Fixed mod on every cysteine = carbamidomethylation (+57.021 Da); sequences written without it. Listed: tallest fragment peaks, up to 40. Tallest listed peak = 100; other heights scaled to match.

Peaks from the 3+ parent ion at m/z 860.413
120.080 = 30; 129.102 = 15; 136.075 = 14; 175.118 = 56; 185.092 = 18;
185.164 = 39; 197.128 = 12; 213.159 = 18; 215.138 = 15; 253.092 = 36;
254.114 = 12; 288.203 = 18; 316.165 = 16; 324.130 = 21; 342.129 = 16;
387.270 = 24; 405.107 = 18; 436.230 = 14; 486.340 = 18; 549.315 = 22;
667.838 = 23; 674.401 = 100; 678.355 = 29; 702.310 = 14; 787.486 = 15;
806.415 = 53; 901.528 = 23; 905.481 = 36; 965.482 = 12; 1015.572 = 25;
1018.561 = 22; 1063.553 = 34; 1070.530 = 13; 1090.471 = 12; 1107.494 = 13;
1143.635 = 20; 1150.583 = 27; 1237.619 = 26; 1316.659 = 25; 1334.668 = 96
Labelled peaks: [(175.118, "y1"), (185.164, "a2"), (213.159, "b2"), (288.203, "y2"), (387.270, "y3"), (405.107, "int(DEC)"), (486.340, "y4"), (674.401, "y6"), (787.486, "y7"), (901.528, "y8"), (1015.572, "y9"), (1143.635, "y10")]
Best match: VIDECVEM(ox)ATSGQQNNIGMVVIR
ID confidence: 0.90
Monoisotopic mass: 2578.2189 Da
Share of listed intensity explained: 36%
Backbone bonds with an ion: 10 of 22
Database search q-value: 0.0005
Protein: Small nuclear ribonucleoprotein G (SNRPG, P62308)
Location: 41-63
Protein's organism: Homo sapiens
Measured neutral mass: 2578.217 Da

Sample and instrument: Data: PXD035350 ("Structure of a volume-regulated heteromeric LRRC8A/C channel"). Organisms in this study: Homo sapiens and Mus musculus. The proteins had been digested by trypsin. Note that the instrument was Orbitrap Exploris 480.